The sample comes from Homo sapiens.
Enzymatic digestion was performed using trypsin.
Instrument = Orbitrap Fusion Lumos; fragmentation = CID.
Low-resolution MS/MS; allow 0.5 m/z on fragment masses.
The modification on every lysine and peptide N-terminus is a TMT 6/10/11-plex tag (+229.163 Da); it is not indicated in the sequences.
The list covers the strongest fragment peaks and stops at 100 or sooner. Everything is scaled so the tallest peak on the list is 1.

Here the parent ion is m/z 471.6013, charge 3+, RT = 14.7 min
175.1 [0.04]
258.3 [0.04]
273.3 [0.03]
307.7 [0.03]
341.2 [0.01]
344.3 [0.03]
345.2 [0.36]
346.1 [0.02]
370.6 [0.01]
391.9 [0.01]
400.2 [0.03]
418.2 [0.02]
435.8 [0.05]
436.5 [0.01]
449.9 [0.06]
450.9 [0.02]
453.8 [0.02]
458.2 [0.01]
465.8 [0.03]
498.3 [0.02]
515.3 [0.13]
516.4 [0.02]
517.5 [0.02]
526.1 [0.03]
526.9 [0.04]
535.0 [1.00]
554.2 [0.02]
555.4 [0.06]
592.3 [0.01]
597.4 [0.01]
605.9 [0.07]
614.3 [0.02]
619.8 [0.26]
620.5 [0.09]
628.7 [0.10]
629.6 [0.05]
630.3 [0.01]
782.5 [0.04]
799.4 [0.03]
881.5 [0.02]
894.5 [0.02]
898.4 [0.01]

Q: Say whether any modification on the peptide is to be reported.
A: Modifications to report: none.

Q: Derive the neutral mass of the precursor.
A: The neutral mass is 1411.782 Da, from (m/z − 1.00728) × 3.

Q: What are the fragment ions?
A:
* 175.1 = y1 +R
* 515.3 = y5
* 258.3 = y5++
* 535.0 = y10++
* 345.2 = b1 +D
* 449.9 = b6++
* 526.9 = b8++ +PG
* 555.4 = b9++ +G
* 619.8 = b10++ +E
* 465.8 = precursor-H2O+++
* 516.4 = y5 isotope

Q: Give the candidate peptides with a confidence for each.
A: DLRGQVPGGER
Chance of being right: 99%

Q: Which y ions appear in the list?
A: y1, y5 and y10.